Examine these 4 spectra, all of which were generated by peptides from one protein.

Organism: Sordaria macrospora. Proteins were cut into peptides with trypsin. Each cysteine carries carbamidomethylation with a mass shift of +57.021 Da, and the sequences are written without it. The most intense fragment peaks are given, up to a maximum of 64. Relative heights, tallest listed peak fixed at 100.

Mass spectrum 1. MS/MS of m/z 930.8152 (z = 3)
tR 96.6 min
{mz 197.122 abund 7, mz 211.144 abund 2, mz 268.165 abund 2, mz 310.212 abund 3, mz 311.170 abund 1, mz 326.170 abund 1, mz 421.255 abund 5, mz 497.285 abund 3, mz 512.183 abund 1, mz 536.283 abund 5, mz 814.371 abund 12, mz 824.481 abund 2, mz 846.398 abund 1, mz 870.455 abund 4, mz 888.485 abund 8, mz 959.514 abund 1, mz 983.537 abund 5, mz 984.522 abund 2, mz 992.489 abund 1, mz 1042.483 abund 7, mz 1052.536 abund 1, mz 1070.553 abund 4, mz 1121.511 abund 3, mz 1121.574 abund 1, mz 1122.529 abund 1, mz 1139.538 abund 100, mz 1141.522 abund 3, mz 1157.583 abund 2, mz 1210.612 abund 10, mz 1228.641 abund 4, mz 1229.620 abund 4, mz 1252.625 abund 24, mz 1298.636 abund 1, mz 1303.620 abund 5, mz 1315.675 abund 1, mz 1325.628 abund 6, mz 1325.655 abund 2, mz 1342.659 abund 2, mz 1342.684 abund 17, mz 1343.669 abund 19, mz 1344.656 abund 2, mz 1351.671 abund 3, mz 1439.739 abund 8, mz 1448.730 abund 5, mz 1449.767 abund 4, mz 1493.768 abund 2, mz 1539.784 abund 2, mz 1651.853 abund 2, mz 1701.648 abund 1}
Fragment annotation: 421.255 = y3 +FVR, 536.283 = y4 +D, 814.371 = y6 +YD, 1042.483 = y8 +LD, 1139.538 = y9 +P, 1252.625 = y10 +L, 1351.671 = y11 +V, 1448.730 = y12 +P, 497.285 = b4, 870.455 = b7 +PEF, 983.537 = b8 +L, 1070.553 = b9 +S, 1157.583 = b10 +S, 1228.641 = b11 +A, 1342.684 = b12 +N, 1439.739 = b13 +P, 1651.853 = b15 +VL, 1121.511 = y9-H2O, 1122.529 = y9-NH3, 1052.536 = b9-H2O, 1210.612 = b11-H2O, 1325.655 = b12-NH3, 211.144 = int. LP, 310.212 = int. PVL, 311.170 = int. NPV, 326.170 = int. PLD
Sequence: IVFHPEFLSSANPVLPLDYDDFVR [0.90]

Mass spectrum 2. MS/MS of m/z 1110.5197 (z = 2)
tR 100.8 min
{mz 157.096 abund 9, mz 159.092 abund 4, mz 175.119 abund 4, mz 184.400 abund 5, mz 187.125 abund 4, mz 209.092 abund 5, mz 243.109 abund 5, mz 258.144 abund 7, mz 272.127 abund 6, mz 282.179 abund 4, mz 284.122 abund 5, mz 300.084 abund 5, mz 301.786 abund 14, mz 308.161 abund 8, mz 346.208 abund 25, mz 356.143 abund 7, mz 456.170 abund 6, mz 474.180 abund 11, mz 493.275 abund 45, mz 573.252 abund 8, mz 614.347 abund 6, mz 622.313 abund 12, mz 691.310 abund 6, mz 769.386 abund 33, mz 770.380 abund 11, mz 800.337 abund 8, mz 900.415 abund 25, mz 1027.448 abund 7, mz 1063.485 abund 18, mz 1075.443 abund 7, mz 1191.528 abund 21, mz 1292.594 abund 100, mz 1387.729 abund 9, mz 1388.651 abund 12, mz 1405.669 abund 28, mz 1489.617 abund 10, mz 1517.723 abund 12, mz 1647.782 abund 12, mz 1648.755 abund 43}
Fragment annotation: 346.208 = y3 +AQK, 493.275 = y4 +F, 622.313 = y5 +E, 769.386 = y6 +F, 900.415 = y7 +M, 1063.485 = y8 +Y, 1191.528 = y9 +Q, 1292.594 = y10 +T, 1405.669 = y11 +L, 1647.782 = y13 +NQ, 157.096 = b2 +GV, 272.127 = b3 +D, 474.180 = b5 +DS, 573.252 = b6 +V, 258.144 = y2-NH3, 1388.651 = y11-NH3, 456.170 = b5-H2O, 243.109 = int. NQ
Sequence: GVDDSVNQLTQYMFEFAQK [0.99]

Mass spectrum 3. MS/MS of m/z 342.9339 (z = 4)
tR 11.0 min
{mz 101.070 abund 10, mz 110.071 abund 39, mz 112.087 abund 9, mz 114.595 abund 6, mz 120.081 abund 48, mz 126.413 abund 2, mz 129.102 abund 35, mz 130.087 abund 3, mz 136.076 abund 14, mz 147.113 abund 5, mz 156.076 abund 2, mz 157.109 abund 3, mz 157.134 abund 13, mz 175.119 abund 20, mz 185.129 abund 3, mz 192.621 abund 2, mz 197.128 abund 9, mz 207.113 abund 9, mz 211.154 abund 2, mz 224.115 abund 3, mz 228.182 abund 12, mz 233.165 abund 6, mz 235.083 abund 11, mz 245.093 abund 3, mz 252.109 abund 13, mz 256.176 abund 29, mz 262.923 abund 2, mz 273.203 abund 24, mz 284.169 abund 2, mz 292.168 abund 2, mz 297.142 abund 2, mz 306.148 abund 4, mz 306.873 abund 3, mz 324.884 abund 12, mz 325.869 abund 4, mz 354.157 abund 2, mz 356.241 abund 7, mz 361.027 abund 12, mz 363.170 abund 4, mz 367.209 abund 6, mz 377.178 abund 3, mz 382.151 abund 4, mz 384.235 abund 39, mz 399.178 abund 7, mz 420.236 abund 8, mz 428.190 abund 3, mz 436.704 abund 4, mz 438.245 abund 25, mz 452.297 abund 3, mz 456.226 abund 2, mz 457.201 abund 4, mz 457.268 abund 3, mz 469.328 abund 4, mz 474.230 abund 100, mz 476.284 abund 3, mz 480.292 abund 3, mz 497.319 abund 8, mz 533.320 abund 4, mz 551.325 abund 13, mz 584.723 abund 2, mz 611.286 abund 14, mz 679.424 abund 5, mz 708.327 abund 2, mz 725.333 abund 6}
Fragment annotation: 175.119 = y1 +R, 377.178 = y3 +SD, 474.230 = y4 +P, 611.286 = y5 +H, 306.148 = y5^2, 725.333 = y6 +N, 363.170 = y6^2, 436.704 = y7^2 +F, 256.176 = b2 +RV, 384.235 = b3 +Q, 192.621 = b3^2, 497.319 = b4 +L, 157.109 = y1-H2O, 457.201 = y4-NH3, 297.142 = y5-H2O^2, 428.190 = y7-NH3^2, 120.081 = b2-NH3^2, 367.209 = b3-NH3, 480.292 = b4-NH3, 228.182 = a2, 356.241 = a3, 469.328 = a4, 224.115 = int. NH-CO, 252.109 = int. NH, 399.178 = int. FNH, 101.070 = Imm-Q, 110.071 = Imm-H, 112.087 = Imm-R-NH3
Sequence: RVQLFNHPSDR [0.99]

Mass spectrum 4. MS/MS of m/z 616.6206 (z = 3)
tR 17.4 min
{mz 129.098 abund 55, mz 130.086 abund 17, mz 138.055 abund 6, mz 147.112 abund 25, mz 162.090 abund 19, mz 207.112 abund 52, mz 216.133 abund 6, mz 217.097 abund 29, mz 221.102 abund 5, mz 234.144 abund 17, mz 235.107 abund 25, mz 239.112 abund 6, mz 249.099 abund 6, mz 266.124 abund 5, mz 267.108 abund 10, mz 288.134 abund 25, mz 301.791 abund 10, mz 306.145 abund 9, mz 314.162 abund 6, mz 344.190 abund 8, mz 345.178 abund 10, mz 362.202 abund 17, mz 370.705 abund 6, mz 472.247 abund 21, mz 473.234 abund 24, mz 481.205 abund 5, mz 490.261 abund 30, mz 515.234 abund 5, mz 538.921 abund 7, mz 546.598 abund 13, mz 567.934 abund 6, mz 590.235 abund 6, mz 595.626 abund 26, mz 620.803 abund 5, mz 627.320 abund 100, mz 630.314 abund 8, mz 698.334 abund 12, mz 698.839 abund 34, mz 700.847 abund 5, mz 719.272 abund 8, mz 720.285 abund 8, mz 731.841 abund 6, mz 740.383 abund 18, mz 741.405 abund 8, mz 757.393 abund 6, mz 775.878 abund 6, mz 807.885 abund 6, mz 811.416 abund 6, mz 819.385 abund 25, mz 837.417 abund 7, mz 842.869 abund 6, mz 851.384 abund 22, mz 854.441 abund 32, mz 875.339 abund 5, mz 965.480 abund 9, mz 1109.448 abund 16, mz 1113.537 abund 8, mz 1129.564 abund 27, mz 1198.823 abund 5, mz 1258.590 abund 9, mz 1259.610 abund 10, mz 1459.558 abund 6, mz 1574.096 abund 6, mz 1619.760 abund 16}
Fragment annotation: 147.112 = y1 +K, 234.144 = y2 +S, 362.202 = y3 +Q, 490.261 = y4 +Q, 627.320 = y5 +H, 314.162 = y5^2, 370.705 = y6^2 +L, 854.441 = y7 +N, 1129.564 = y9 +FQ, 698.334 = y11^2 +HE, 235.107 = b2 +FS, 306.145 = b3 +A, 590.235 = b5 +M(ox)H, 719.272 = b6 +E, 851.384 = b14^2, 130.086 = y1-NH3, 216.133 = y2-H2O, 344.190 = y3-H2O, 345.178 = y3-NH3, 472.247 = y4-H2O, 473.234 = y4-NH3, 837.417 = y7-NH3, 965.480 = y8-NH3, 620.803 = y10-H2O^2, 217.097 = b2-H2O, 288.134 = b3-H2O, 842.869 = b14-NH3^2, 207.112 = a2, 239.112 = int. HE-CO, 249.099 = int. HE-H2O, 266.124 = int. HQ, 267.108 = int. HE
Sequence: FSAM(ox)HEFQNLHQQSK [0.99]

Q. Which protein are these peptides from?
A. Glycogen [starch] synthase (SMACR_06646, A0A8S8ZZL8).

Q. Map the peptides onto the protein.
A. FSAMHEFQNLHQQSK (273-287), RVQLFNHPSDR (452-462), IVFHPEFLSSANPVLPLDYDDFVR (465-488), GVDDSVNQLTQYMFEFAQK (549-567).

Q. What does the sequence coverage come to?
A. The covered part amounts to 69 of 707 residues (10%).